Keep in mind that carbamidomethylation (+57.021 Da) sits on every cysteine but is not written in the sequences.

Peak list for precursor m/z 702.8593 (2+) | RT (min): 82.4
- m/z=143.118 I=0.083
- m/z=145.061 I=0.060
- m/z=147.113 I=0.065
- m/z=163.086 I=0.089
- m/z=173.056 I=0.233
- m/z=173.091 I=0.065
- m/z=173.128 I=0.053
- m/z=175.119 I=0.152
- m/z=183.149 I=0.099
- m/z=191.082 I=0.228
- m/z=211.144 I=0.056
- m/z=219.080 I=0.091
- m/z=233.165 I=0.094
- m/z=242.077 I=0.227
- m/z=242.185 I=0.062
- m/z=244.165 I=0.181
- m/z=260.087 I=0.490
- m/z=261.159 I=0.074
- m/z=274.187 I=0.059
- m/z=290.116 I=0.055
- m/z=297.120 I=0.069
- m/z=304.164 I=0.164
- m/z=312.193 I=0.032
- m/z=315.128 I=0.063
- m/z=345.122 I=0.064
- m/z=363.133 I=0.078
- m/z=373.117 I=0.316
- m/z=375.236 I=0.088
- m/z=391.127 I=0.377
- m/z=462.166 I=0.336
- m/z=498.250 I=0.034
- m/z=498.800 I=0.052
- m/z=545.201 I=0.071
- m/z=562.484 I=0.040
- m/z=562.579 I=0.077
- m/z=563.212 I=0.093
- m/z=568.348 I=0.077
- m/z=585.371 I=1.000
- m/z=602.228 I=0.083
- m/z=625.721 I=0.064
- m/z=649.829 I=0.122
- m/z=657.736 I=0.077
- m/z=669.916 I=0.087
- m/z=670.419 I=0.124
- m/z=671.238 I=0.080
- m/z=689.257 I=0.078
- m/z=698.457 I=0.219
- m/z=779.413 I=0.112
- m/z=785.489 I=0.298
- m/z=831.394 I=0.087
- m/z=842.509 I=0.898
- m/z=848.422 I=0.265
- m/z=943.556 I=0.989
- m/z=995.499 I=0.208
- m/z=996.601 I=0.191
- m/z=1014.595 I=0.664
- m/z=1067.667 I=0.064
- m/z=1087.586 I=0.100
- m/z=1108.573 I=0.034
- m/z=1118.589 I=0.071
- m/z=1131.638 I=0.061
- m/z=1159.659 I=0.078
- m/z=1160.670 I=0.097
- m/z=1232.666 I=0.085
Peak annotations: y(1) +R (175.119) | y(2) +V (274.187) | y(3) +T (375.236) | y(5) +PI (585.371) | y(6) +I (698.457) | y(7) +S (785.489) | y(8) +G (842.509) | y(9) +T (943.556) | y(10) +A (1014.595) | y(12) +SM (1232.666) | b(1) +(carb)-E (173.056) | b(2) +S (260.087) | b(3) +M (391.127) | b(4) +A (462.166) | b(5) +T (563.212) | y(5)-NH3 (568.348) | y(10)-H2O++ (498.800) | b(2)-H2O (242.077) | b(3)-H2O (373.117) | b(5)-H2O (545.201) | b(6)-H2O (602.228) | b(7)-H2O (689.257) | a(1) (145.061) | a(3) (363.133) | int. AT (173.091) | int. IP-CO (183.149) | int. IP (211.144) | int. SM (219.080) | int. SMA (290.116) | int. PIT (312.193)
Plausible peptides:
#1 (carb)-ESMATGSIPITVR [confident, 99%]
Monoisotopic mass: 1403.7079 Da; Backbone bonds with an ion: 11 of 12; Observed mass: 1403.704 Da

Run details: The sample is from Homo sapiens. Experimental condition: strain: NB4; material: cells; medium: RPMI-1640; method: label-free nanoLC-MS/MS, Q Exactive, Top10 HCD. enzyme=trypsin. Fragmentation used: HCD.